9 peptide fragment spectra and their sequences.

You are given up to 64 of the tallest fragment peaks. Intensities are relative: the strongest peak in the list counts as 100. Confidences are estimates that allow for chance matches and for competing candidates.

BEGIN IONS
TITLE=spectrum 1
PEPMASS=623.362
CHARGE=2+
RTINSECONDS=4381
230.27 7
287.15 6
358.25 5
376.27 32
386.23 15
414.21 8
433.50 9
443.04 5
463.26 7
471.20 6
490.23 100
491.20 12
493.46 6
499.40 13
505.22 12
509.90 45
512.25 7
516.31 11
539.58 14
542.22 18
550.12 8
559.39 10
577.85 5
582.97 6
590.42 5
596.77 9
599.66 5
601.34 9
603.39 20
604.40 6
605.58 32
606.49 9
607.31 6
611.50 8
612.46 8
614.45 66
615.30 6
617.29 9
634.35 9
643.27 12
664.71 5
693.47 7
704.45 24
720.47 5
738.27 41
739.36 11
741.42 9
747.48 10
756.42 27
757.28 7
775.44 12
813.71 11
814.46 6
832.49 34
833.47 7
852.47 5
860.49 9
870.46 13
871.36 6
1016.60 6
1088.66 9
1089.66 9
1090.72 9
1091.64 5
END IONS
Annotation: 376.27 (y1) | 490.23 (y2) | 603.39 (y3) | 704.45 (y4) | 775.44 (y5) | 832.49 (y6) | 509.90 (y7(2+)) | 559.39 (y8(2+)) | 414.21 (b4) | 471.20 (b5) | 542.22 (b6) | 643.27 (b7) | 756.42 (b8) | 870.46 (b9) | 358.25 (y1-H2O) | 852.47 (b9-H2O) | 386.23 (a4) | 614.45 (precursor-H2O(2+)) | 491.20 (y2 13C) | 604.40 (y3 13C) | 757.28 (b8 13C) | 833.47 (y6 13C) | 871.36 (b9 13C)
Candidate: GAVWGATLNK(+229.16)
Posterior probability: 99%
Chemical formula: C54[13C]4H93N14[15N]O15 | Monoisotopic mass: 1244.7080 Da | Protein's organism: Homo sapiens

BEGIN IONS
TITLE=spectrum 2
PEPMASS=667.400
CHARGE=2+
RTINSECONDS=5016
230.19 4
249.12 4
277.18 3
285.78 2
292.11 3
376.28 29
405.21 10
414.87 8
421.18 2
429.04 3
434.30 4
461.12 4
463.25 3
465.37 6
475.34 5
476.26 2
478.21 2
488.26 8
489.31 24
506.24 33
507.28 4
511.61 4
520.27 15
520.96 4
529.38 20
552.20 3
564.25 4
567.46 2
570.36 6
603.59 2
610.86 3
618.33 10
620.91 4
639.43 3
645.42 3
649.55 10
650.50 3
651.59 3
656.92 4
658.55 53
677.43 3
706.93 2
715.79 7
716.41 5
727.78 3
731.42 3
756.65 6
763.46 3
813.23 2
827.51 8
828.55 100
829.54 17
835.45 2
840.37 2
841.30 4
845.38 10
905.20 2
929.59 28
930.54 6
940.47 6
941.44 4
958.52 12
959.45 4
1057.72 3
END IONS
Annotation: 376.28 (y1) | 489.31 (y2) | 618.33 (y3) | 731.42 (y4) | 828.55 (y5) | 929.59 (y6) | 1057.72 (y7) | 529.38 (y7(2+)) | 610.86 (y8(2+)) | 277.18 (b2) | 405.21 (b3) | 506.24 (b4) | 716.41 (b6) | 845.38 (b7) | 958.52 (b8) | 520.27 (y7-H2O(2+)) | 488.26 (b4-H2O) | 827.51 (b7-H2O) | 940.47 (b8-H2O) | 249.12 (a2) | 658.55 (precursor-H2O(2+)) | 507.28 (b4 13C) | 829.54 (y5 13C) | 959.45 (b8 13C)
Candidate: LYQTPLELK(+229.16)
Posterior probability: 99%
Chemical formula: C60[13C]4H105N12[15N]O17 | Monoisotopic mass: 1332.7856 Da | Protein's organism: Homo sapiens

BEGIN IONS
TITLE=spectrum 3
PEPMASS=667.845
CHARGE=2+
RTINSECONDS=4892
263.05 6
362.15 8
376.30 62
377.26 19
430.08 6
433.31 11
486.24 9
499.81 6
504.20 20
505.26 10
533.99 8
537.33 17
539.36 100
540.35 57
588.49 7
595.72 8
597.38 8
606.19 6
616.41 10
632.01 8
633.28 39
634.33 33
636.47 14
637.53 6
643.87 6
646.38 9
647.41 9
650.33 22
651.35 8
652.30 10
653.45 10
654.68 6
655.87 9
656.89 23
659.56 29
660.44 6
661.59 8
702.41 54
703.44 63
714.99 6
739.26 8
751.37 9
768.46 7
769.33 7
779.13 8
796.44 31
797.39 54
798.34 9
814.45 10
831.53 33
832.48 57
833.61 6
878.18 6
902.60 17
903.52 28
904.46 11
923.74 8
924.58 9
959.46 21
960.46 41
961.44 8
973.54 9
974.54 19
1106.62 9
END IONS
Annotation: 376.30 (y1) | 539.36 (y2) | 702.41 (y3) | 831.53 (y4) | 902.60 (y5) | 973.54 (y6) | 263.05 (b2) | 362.15 (b3) | 433.31 (b4) | 504.20 (b5) | 633.28 (b6) | 796.44 (b7) | 959.46 (b8) | 814.45 (y4-NH3) | 486.24 (b5-H2O) | 768.46 (a7) | 377.26 (y1 13C)
Candidate: FDVAAEYYK(+229.16)
Posterior probability: 99%
Chemical formula: C61[13C]4H92N11[15N]O18 | Monoisotopic mass: 1333.6757 Da | Protein's organism: Homo sapiens

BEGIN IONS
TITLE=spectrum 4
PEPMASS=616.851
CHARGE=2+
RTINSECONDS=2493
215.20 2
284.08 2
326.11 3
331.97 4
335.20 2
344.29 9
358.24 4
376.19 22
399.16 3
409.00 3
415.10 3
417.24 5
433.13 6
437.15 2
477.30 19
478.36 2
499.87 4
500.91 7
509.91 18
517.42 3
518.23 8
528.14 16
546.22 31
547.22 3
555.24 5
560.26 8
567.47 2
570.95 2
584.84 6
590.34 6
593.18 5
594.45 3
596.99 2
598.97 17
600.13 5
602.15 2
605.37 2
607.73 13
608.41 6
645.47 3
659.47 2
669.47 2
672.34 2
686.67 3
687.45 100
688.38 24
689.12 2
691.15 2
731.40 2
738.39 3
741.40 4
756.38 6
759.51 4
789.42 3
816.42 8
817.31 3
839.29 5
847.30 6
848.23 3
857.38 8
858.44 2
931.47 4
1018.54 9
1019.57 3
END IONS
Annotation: 376.19 (y1) | 477.30 (y2) | 590.34 (y3) | 687.45 (y4) | 344.29 (y4(2+)) | 816.42 (y5) | 931.47 (y6) | 1018.54 (y7) | 509.91 (y7(2+)) | 560.26 (y8(2+)) | 417.24 (b4) | 546.22 (b5) | 756.38 (b7) | 857.38 (b8) | 358.24 (y1-H2O) | 669.47 (y4-H2O) | 399.16 (b4-H2O) | 528.14 (b5-H2O) | 738.39 (b7-H2O) | 518.23 (a5) | 607.73 (precursor-H2O(2+)) | 478.36 (y2 13C) | 547.22 (b5 13C) | 688.38 (y4 13C) | 817.31 (y5 13C) | 858.44 (b8 13C) | 1019.57 (y7 13C)
Candidate: ITSDEPLTK(+229.16)
Posterior probability: 99%
Chemical formula: C51[13C]4H94N11[15N]O19 | Monoisotopic mass: 1231.6863 Da | Protein's organism: Homo sapiens

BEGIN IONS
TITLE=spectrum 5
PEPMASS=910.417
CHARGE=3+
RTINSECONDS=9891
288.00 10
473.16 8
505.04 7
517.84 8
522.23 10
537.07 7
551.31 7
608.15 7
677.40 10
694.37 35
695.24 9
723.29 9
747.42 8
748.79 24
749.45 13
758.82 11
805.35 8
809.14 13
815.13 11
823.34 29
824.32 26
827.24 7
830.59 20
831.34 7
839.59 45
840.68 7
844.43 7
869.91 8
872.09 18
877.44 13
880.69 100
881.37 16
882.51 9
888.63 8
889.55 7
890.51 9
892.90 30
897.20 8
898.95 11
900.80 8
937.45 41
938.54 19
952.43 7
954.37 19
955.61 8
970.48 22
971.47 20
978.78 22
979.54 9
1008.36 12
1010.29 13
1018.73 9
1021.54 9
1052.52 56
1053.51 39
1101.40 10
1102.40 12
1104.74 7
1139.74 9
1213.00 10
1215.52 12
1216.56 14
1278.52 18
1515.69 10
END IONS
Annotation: 522.23 (y4) | 694.37 (y6) | 823.34 (y7) | 970.48 (y8) | 1101.40 (y9) | 551.31 (y9(2+)) | 1215.52 (y10) | 608.15 (y10(2+)) | 839.59 (y14(2+)) | 897.20 (y15(2+)) | 723.29 (b4) | 937.45 (b6) | 1052.52 (b7) | 815.13 (b12(2+)) | 880.69 (b13(2+)) | 954.37 (b14(2+)) | 1018.73 (b15(2+)) | 1104.74 (b17(2+)) | 1278.52 (b20(2+)) | 677.40 (y6-NH3) | 805.35 (y7-H2O) | 952.43 (y8-H2O) | 748.79 (b11-H2O(2+)) | 695.24 (y6 13C) | 938.54 (b6 13C) | 1053.51 (b7 13C)
Candidate: (+229.16)-GSYWTLDPDSYNMFEN(+0.98)GSFLR
Posterior probability: 90%
Chemical formula: C121[13C]4H174N27[15N]O39S | Monoisotopic mass: 2728.2318 Da

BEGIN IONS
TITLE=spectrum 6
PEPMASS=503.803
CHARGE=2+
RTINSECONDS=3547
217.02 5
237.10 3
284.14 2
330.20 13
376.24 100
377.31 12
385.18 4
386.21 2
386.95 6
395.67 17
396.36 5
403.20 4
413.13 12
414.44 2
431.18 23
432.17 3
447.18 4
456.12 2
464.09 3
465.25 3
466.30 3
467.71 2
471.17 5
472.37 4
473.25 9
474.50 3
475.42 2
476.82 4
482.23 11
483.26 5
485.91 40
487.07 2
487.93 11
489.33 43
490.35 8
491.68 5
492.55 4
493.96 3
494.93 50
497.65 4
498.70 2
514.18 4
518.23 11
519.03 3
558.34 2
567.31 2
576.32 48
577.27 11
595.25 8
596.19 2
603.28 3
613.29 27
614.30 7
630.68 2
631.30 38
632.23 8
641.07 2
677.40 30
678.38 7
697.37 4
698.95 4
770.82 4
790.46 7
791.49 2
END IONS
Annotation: 376.24 (y1) | 489.33 (y2) | 576.32 (y3) | 677.40 (y4) | 790.46 (y5) | 395.67 (y5(2+)) | 217.02 (b2) | 330.20 (b3) | 431.18 (b4) | 518.23 (b5) | 631.30 (b6) | 558.34 (y3-H2O) | 413.13 (b4-H2O) | 613.29 (b6-H2O) | 403.20 (a4) | 603.28 (a6) | 494.93 (precursor-H2O(2+)) | 377.31 (y1 13C) | 432.17 (b4 13C) | 490.35 (y2 13C) | 519.03 (b5 13C) | 577.27 (y3 13C) | 614.30 (b6-H2O 13C) | 632.23 (b6 13C) | 678.38 (y4 13C) | 791.49 (y5 13C)
Candidate: TDLTSLK(+229.16)
Posterior probability: 98%
Chemical formula: C41[13C]4H80N9[15N]O15 | Monoisotopic mass: 1005.5909 Da | Protein's organism: Homo sapiens

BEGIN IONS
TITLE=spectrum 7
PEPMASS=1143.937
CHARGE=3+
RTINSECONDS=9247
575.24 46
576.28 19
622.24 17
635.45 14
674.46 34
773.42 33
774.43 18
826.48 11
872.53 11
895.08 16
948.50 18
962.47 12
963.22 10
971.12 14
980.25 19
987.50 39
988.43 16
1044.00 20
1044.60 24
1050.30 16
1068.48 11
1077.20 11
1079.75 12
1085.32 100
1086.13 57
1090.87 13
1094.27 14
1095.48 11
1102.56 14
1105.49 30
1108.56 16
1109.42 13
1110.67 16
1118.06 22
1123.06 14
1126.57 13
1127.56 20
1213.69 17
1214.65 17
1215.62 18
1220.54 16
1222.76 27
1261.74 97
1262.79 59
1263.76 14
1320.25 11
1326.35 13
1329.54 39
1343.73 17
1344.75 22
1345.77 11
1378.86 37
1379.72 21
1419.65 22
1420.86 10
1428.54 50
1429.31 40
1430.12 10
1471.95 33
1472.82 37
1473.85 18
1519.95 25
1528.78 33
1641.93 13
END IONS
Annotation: 575.24 (y5) | 674.46 (y6) | 773.42 (y7) | 872.53 (y8) | 987.50 (y9) | 1214.65 (y11) | 1343.73 (y12) | 1641.93 (y15) | 1085.32 (y20(2+)) | 635.45 (b3) | 948.50 (b6) | 1261.74 (b9) | 895.08 (b14(2+)) | 980.25 (b16(2+)) | 1044.00 (b17(2+)) | 1108.56 (b18(2+)) | 1329.54 (b22(2+)) | 1378.86 (b23(2+)) | 1428.54 (b24(2+)) | 1528.78 (b26(2+)) | 971.12 (b16-H2O(2+)) | 1320.25 (b22-H2O(2+)) | 1471.95 (b25(2+) or y13) | 576.28 (y5 13C) | 774.43 (y7 13C) | 988.43 (y9 13C) | 1262.79 (b9 13C)
Candidate: YNK(+229.16)PSETVIPESVDGLQENLDVVVSLAER
Posterior probability: 90%
Chemical formula: C147[13C]4H246N37[15N]O52 | Monoisotopic mass: 3428.7878 Da | Protein's organism: Homo sapiens

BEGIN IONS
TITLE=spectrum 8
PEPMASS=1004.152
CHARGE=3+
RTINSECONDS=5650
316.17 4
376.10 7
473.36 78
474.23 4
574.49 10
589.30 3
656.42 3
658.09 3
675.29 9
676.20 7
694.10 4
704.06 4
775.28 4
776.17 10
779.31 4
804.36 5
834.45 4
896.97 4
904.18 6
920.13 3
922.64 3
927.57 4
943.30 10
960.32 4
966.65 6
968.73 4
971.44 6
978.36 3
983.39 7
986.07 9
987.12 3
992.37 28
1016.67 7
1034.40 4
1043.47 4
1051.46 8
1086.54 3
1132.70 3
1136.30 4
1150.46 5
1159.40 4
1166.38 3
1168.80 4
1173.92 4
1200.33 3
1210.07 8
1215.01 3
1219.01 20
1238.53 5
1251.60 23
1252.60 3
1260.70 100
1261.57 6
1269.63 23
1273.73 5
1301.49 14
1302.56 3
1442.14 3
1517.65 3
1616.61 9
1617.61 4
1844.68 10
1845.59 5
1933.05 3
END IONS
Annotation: 376.10 (y1) | 473.36 (y2) | 675.29 (y4) | 804.36 (y5) | 992.37 (y7) | 1166.38 (y9) | 1034.40 (y18(2+)) | 316.17 (b3) | 943.30 (b9) | 1200.33 (b12) | 1301.49 (b13) | 1517.65 (b15) | 1616.61 (b16) | 1844.68 (b18) | 1269.63 (b25(2+)) | 896.97 (y15-H2O(2+)) | 1051.46 (b21-H2O(2+)) | 1159.40 (b23-H2O(2+)) | 1210.07 (b24-H2O(2+)) | 1260.70 (b25-H2O(2+)) | 474.23 (y2 13C) | 1302.56 (b13 13C) | 1617.61 (b16 13C) | 1845.59 (b18 13C)
Candidate: TDVIQGDDVADATSEVEVSSTSETTPK(+229.16)
Posterior probability: 99%
Chemical formula: C121[13C]4H205N30[15N]O54 | Monoisotopic mass: 3009.4353 Da | Protein's organism: Homo sapiens

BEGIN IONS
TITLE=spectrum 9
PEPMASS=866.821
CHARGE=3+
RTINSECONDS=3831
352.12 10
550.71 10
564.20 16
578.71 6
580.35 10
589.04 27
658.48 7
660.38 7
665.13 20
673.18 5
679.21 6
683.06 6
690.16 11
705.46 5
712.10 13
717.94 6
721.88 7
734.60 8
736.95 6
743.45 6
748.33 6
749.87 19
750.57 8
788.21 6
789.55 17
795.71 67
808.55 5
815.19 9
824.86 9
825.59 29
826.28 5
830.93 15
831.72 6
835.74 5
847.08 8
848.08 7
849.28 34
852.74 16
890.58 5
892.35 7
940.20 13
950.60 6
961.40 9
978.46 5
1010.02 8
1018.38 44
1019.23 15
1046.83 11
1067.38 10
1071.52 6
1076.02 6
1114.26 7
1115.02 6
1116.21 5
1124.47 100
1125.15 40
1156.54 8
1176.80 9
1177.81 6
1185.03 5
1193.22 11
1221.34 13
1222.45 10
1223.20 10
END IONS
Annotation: 690.16 (y3) | 1176.80 (y5) | 824.86 (y7(2+)) | 961.40 (y10(2+)) | 1018.38 (y11(2+)) | 1124.47 (y13(2+)) | 749.87 (y13(3+)) | 795.71 (y14(3+)) | 352.12 (b3) | 564.20 (b5) | 950.60 (b9) | 712.10 (b11(2+)) | 890.58 (b12(2+)) | 589.04 (y5(2+) or y8(3+)) | 1177.81 (y5 13C)
Candidate: TLHPDLGTDK(+229.16)DK(+229.16)EQWK(+229.16)
Posterior probability: 99%
Chemical formula: C108[13C]12H191N26[15N]3O34 | Monoisotopic mass: 2597.4422 Da | Protein's organism: Homo sapiens

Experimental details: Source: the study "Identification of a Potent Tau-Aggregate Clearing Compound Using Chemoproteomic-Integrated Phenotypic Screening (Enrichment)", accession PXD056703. The sample under study is from Homo sapiens. Chemoproteomic target identification for a tau-aggregate clearing compound: SH-SY5Y cells were treated with photoaffinity/alkyne probe compounds with or without excess competitor compound, and probe-labelled proteins were enriched and quantified by TMT multiplexing. The study aims to find the protein targets (e.g. ER thioredoxin-domain proteins) that mediate tau aggregate clearance. Conditions of this sample: strain: SH-SY5Y; material: cell lysate; extract: streptavidin enrichment of probe-labelled proteins. Digestion was done with trypsin. The mass spectrometer used was Orbitrap Fusion Lumos, with CID as the fragmentation method. Fragments were measured at unit resolution, so match them within 0.5 m/z.